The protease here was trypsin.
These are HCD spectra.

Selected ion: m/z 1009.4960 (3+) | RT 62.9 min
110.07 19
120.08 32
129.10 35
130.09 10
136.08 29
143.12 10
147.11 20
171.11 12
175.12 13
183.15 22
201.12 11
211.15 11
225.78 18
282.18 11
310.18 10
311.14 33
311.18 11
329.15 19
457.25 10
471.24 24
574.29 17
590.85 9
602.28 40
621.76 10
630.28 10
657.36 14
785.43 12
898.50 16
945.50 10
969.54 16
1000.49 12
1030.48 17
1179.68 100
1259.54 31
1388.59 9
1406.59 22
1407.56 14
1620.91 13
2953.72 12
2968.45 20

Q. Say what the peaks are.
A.
mz,ion
147.11,y1 +K
310.18,y2 +Y
457.25,y3 +F
657.36,y5 +SL
785.43,y6 +Q
898.50,y7 +L
969.54,y8 +A
1179.68,y10 +PL
1620.91,y15
171.11,b2 +AV
471.24,b4 +YH
602.28,b5 +M
1030.48,b9
1259.54,b11 +ND
630.28,b11(2+)
1406.59,b12 +M(+15.99)
129.10,y1-H2O
130.09,y1-NH3
621.76,b11-NH3(2+)
1388.59,b12-H2O
143.12,a2
574.29,a5
183.15,internal-IP-CO
201.12,internal-SI
211.15,internal-IP
282.18,internal-PLA
329.15,internal-PSGS
110.07,imm(H)
120.08,imm(F)
136.08,imm(Y)

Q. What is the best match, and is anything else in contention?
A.
1) AVYHMPTTENDM(+15.99)PSGSIPLALQSLFYK: 0.99

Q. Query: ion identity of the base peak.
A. The ion y10 accounts for m/z 1179.68: the last 10 residues (PLALQSLFYK), charge 1+.

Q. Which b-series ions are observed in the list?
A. b2, b4, b5, b9, b11 and b12.

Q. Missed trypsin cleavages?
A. None present.